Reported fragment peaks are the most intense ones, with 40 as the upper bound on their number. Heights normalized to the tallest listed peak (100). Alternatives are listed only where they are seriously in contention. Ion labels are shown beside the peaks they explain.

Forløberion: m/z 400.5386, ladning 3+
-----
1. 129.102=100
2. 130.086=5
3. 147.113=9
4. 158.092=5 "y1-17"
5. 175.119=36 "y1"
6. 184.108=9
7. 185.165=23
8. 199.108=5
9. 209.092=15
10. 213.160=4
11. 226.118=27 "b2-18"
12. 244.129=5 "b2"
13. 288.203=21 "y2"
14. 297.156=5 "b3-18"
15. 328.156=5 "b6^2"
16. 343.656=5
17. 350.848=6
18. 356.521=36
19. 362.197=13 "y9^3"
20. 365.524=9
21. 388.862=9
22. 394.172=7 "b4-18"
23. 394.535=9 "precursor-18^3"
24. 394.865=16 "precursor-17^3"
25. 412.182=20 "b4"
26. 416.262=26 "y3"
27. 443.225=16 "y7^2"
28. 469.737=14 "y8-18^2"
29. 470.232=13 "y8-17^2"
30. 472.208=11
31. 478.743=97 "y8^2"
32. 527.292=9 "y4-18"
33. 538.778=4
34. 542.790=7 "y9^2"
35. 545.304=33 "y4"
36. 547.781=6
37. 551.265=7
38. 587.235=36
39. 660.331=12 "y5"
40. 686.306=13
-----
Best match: DKAD[-18.0106]KDEQIR (probable, 90%)
Error: -0.2 ppm
Bond coverage: 9 of 9
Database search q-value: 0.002
Protein match: DNA repair protein RAD50 (RAD50, Q92878)
Residues: 544-553
Stretches of unproven order: none

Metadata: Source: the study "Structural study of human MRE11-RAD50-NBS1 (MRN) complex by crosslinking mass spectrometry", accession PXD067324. The sample is from Homo sapiens. Experimental condition: material: purified recombinant MRN complex with ATM and DNA; strain: Expi293F (expression host); treatment: BS3 crosslinking with 80 bp dsDNA, ATP and ATM; extract: in-gel trypsin digest. Cleavage enzyme: trypsin. Data were collected on Orbitrap Exploris 480. Peaks come from MaxQuant's processed lists, in which most multiply charged fragments are given as 1+.